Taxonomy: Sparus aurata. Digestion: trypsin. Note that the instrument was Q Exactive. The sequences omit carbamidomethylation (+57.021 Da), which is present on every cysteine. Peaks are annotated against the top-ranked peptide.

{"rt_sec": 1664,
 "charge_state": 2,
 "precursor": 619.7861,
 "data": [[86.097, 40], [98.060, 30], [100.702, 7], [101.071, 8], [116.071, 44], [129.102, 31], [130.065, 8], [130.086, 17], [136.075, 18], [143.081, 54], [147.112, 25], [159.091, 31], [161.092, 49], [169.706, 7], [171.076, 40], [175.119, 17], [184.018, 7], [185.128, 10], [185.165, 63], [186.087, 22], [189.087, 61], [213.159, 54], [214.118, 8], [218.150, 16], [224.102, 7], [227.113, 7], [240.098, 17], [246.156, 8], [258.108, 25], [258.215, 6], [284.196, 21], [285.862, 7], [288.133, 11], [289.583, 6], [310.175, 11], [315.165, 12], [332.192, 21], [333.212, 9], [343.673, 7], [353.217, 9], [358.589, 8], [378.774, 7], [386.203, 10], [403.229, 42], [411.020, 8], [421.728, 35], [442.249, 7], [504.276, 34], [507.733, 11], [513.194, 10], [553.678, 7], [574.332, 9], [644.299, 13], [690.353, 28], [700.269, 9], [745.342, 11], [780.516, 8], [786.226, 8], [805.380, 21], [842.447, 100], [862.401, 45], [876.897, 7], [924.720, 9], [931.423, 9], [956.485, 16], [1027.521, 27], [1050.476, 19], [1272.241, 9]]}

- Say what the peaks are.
  147.112 [y1] | 218.150 [y2] | 332.192 [y3] | 403.229 [y4] | 504.276 [y5] | 690.353 [y6] | 805.380 [y7] | 862.401 [y8] | 1050.476 [y10] | 189.087 [b2] | 129.102 [y1-H2O] | 130.086 [y1-NH3] | 315.165 [y3-NH3] | 386.203 [y4-NH3] | 171.076 [b2-H2O] | 258.108 [b3-H2O] | 161.092 [a2] | 159.091 [immonium W]

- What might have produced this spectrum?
  STSTGDWTANAK, probability 99%
Likely co-fragmented peptide: VLANPGNTQVAR (2+, m/z 620.34): 175.119 [y1] | 213.159 [b2] | 246.156 [y2] | 284.196 [b3] | 574.332 [y5] | 842.447 [y8] | 956.485 [y9] | 1027.521 [y10]